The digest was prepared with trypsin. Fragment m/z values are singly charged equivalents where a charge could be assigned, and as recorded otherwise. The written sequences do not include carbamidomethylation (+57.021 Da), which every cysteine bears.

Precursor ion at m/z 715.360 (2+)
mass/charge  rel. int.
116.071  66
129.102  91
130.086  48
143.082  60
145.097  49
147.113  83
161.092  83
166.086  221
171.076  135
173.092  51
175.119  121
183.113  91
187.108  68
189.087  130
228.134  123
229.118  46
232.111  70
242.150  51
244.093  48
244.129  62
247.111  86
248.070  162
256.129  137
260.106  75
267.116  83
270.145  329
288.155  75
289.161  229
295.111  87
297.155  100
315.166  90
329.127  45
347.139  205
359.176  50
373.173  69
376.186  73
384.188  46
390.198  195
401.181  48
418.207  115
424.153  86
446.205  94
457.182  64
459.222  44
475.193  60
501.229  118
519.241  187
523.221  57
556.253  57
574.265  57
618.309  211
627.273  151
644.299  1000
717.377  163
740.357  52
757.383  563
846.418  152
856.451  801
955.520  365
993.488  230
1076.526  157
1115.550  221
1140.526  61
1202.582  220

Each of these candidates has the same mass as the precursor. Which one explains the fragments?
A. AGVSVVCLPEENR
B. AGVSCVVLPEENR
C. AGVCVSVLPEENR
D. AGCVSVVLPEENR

It's B: AGVSCVVLPEENR. The b and y ion matches total 9 for A, 13 for B, 9 for C and 9 for D.

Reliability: almost certain
Labelled peaks:
- y1, 175.119
- internal-VS, 187.108
- b3, 228.134
- internal-CV-28, 232.111
- internal-EN, 244.093
- internal-GVS, 244.129
- internal-SC, 248.070
- internal-CV, 260.106
- y2, 289.161
- b4-18, 297.155
- b4, 315.166
- internal-VSC-18, 329.127
- internal-VSC, 347.139
- internal-CVV, 359.176
- y3-17, 401.181
- y3, 418.207
- internal-VSCV, 446.205
- b5-18, 457.182
- b5, 475.193
- b6-18, 556.253
- b6, 574.265
- y5-17, 627.273
- y5, 644.299
- y6-17, 740.357
- y6, 757.383
- y7, 856.451
- y8, 955.520
- y9, 1115.550
- y10, 1202.582